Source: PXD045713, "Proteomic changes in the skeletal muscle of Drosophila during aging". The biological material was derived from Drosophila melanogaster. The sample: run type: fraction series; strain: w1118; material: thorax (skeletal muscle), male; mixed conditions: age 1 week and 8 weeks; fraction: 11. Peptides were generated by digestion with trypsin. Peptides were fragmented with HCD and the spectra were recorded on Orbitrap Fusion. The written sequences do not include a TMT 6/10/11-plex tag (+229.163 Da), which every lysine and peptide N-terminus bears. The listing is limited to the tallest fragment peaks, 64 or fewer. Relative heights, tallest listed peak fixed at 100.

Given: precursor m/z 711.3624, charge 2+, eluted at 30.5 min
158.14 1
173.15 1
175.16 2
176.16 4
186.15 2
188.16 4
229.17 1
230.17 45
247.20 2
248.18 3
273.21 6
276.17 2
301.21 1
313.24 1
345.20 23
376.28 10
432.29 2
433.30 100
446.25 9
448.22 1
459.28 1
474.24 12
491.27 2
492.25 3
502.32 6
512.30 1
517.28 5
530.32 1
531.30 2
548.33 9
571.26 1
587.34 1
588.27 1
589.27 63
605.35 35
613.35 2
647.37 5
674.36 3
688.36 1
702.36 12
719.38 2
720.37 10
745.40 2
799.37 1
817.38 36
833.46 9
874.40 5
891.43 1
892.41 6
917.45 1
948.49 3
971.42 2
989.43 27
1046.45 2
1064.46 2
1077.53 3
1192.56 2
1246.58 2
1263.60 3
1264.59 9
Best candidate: DEDIDGDGK [50%]; alternatively DEDLDGDGK [50%]
Observed mass: 1420.710 Da
Ion assignments (best match): 230.17 is whole tag | 345.20 is b1 | 376.28 is y1 | 433.30 is y2 | 446.25 is a2 | 474.24 is b2 | 530.32 is y3-H2O | 531.30 is y3-NH3 | 548.33 is y3 | 571.26 is b3-H2O | 587.34 is y4-H2O | 589.27 is b3 | 605.35 is y4 | 674.36 is a4 | 702.36 is b4 | 720.37 is y5 | 799.37 is b5-H2O | 817.38 is b5 | 833.46 is y6 | 874.40 is b6 | 948.49 is y7 | 971.42 is b7-H2O | 989.43 is b7 | 1046.45 is b8 | 1077.53 is y8